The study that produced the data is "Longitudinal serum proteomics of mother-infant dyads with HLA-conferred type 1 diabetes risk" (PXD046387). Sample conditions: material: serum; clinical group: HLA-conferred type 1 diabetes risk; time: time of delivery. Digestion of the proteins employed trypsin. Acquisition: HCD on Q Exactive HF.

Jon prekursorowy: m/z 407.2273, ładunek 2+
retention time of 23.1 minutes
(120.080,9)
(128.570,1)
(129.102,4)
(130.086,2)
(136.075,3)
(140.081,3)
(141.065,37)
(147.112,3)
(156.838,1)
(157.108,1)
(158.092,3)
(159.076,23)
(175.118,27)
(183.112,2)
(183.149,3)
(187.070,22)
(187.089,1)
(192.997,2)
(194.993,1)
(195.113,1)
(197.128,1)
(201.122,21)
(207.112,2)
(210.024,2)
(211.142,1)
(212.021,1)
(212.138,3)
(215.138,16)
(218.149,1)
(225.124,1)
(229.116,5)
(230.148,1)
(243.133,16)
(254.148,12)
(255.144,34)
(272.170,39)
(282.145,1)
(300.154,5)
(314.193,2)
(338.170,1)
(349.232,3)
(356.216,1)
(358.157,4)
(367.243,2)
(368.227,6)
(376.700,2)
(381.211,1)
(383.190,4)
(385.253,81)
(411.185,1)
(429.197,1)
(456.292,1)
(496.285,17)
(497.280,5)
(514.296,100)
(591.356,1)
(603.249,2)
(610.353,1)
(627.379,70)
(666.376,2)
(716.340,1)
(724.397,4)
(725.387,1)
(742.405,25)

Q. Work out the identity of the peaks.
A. 175.12 = y1, 272.17 = y2, 385.25 = y3, 514.30 = y4, 627.38 = y5, 314.19 = y5^2, 742.41 = y6, 187.07 = b2, 300.15 = b3, 429.20 = b4, 157.11 = y1-H2O, 158.09 = y1-NH3, 255.14 = y2-NH3, 367.24 = y3-H2O, 368.23 = y3-NH3, 496.29 = y4-H2O, 610.35 = y5-NH3, 724.40 = y6-H2O, 282.15 = b3-H2O, 411.19 = b4-H2O, 159.08 = a2, 183.15 = LP-CO internal, 201.12 = DL-CO internal, 211.14 = LP internal, 215.14 = LE-CO internal, 225.12 = LE-H2O internal, 229.12 = DL internal, 243.13 = LE internal, 356.22 = LEL internal, 358.16 = DLE internal

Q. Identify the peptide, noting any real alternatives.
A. ADLELPR, probability 0.99